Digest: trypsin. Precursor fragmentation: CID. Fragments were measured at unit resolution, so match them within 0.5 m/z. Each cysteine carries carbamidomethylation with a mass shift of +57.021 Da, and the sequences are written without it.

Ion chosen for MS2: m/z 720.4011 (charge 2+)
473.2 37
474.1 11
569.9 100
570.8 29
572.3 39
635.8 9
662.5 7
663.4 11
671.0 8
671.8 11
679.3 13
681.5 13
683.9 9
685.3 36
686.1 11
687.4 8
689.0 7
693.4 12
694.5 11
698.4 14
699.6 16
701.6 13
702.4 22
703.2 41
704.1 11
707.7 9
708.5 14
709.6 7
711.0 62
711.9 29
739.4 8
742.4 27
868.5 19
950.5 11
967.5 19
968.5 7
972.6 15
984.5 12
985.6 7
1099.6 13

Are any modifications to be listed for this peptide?
No modifications to list.

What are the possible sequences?
VAGLDNQGIVGLQR (99%)

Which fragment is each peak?
ion	m/z
precursor-H2O++	711.0
y5+	572.3
y4+	473.2
y6+	685.3
y7+	742.4
b10+	967.5
b9+	868.5
b7+	698.4
y10+	1099.6
y9+	984.5
y6+ M+1	686.1
b10-NH3+	950.5
y4+ M+1	474.1
y13++	671.0
b10+ M+1	968.5
y9+ M+1	985.6